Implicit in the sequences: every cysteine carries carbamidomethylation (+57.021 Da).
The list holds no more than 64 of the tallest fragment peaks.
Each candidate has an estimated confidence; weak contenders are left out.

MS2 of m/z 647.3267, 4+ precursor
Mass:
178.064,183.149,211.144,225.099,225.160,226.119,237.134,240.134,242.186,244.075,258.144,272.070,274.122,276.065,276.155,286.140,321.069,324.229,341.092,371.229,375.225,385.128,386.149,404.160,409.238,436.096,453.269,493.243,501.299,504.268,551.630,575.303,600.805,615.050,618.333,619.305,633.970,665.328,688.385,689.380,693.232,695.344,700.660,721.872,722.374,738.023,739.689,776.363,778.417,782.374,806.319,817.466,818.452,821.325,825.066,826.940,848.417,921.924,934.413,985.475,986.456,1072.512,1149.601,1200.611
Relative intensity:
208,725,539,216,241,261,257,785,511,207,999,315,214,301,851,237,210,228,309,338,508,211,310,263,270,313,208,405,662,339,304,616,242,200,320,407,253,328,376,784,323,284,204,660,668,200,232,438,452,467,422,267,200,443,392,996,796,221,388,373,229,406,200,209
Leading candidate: LKECCDKPLLEKSHCIAEVEK [0.99]
Mods: only the fixed ones | Molecular formula: C109H184N30O36S3 | Error: +4.8 ppm | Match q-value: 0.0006 | Protein match: Albumin (ALB, P02769) | Protein positions: 298-318
What each peak is: 276.155 [y2]; 375.225 [y3]; 504.268 [y4]; 575.303 [y5]; 688.385 [y6]; 848.417 [y7]; 985.475 [y8]; 493.243 [y8++]; 1072.512 [y9]; 1200.611 [y10]; 600.805 [y10++]; 665.328 [y11++]; 721.872 [y12++]; 778.417 [y13++]; 826.940 [y14++]; 551.630 [y14+++]; 782.374 [y19+++]; 825.066 [y20+++]; 242.186 [b2]; 371.229 [b3]; 806.319 [b6]; 934.413 [b7]; 738.023 [b18+++]; 258.144 [y2-H2O]; 225.160 [b2-NH3]; 183.149 [internal PL-CO]; 211.144 [internal PL]; 225.099 [internal SH]; 274.122 [internal CI]; 276.065 [internal CD]; 321.069 [internal CC]; 324.229 [internal PLL]; 385.128 [internal SHC]; 404.160 [internal CDK]; 436.096 [internal CCD]; 453.269 [internal PLLE]; 722.374 [y12++ isotope]

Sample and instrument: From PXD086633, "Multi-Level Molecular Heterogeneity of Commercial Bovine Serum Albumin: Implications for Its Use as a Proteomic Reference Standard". Sample species: Bos taurus. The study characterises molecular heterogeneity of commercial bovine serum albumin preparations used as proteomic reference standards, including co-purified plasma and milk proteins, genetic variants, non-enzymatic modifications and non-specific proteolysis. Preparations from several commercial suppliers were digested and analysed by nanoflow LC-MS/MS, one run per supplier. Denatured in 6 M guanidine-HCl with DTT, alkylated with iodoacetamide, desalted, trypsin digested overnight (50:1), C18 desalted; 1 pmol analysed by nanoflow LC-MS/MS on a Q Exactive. The protein sample was treated with trypsin for digestion. Data were collected with HCD fragmentation on Q Exactive.